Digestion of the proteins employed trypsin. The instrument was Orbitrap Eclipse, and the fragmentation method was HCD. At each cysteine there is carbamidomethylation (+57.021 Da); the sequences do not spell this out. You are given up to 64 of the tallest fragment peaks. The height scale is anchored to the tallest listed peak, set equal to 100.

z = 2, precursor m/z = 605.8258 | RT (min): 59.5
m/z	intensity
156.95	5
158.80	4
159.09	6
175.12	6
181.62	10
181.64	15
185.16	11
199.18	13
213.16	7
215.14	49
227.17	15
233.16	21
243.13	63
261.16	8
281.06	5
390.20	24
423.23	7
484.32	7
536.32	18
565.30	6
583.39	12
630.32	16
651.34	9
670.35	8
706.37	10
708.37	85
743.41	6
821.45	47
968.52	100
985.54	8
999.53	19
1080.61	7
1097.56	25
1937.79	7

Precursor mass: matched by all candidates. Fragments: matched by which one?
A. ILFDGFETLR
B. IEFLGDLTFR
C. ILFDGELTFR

Option: B; peptide: IEFLGDLTFR.

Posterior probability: 0.99
Fragment ions: 968.52 -> y8, 708.37 -> y6, 243.13 -> b2, 215.14 -> a2, 821.45 -> y7, 1097.56 -> y9, 390.20 -> b3, 233.16 -> internal-FL-CO, 536.32 -> y4, 651.34 -> y5, 261.16 -> internal-FL, 423.23 -> y3, 175.12 -> y1